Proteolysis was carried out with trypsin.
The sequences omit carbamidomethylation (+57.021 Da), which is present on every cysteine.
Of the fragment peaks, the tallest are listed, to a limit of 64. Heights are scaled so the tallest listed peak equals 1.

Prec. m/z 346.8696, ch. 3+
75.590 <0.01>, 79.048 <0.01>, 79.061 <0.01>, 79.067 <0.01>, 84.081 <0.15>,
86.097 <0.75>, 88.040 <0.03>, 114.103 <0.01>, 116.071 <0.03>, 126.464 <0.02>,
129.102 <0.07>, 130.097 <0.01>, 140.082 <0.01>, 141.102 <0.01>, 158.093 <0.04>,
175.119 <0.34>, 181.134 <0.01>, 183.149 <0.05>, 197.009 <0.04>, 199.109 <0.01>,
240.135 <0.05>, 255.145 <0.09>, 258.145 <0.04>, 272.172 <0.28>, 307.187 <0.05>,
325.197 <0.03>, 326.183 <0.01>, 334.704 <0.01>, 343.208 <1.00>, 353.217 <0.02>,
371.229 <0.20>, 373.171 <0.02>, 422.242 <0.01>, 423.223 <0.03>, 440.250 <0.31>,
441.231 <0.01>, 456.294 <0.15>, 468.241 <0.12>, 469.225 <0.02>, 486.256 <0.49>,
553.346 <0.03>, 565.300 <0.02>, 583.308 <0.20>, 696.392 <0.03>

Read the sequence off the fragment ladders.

At charge 3+, a precursor m/z of 346.8696 gives a neutral mass of 1037.587 Da.

y fragments, read from the C-terminus, starting with one water and one proton (19.018):
y1 175.119: +156.101 = R
y2 272.172: +97.053 = P
y3 343.208: +71.036 = A
y4 456.294: +113.086 = L/I
y5 553.346: +97.052 = P
Subtracting the last y ion from MH+: 485.25 = a stretch of undetermined residues

b ladder, read from the N-terminal end, beginning with a proton (1.007):
b2 258.145: +257.138 = maybe E + K, or R + T; order not shown
b3 371.229: +113.084 = L/I
b4 486.256: +115.027 = D
b5 583.308: +97.052 = P
b6 696.392: +113.084 = L/I
Subtract the last b ion from the whole peptide (MH+, less water): 324.19 = a stretch of undetermined residues

These singly charged ions give only part of the sequence: [257.138 Da]LDPLAPR. Leu and Ile weigh the same, so both are written L.

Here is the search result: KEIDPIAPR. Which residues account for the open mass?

The gap of 257.138 is KE, calculated 257.138.
Its calculated mass is 1037.587 Da, and the precursor gives 1037.587.

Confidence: near certain
Annotated peaks: y1+ (175.119); y2+ (272.172); y3+ (343.208); y4+ (456.294); y5+ (553.346); b2+ (258.145); b3+ (371.229); b4+ (486.256); b5+ (583.308); b6+ (696.392); y1-NH3+ (158.093); y2-NH3+ (255.145); y3-H2O+ (325.197); y3-NH3+ (326.183); b2-H2O+ (240.135); b3-H2O+ (353.217); b4-H2O+ (468.241); b4-NH3+ (469.225); b5-H2O+ (565.300); imm. K-NH3 (84.081); imm. L/I (86.097); imm. D (88.040)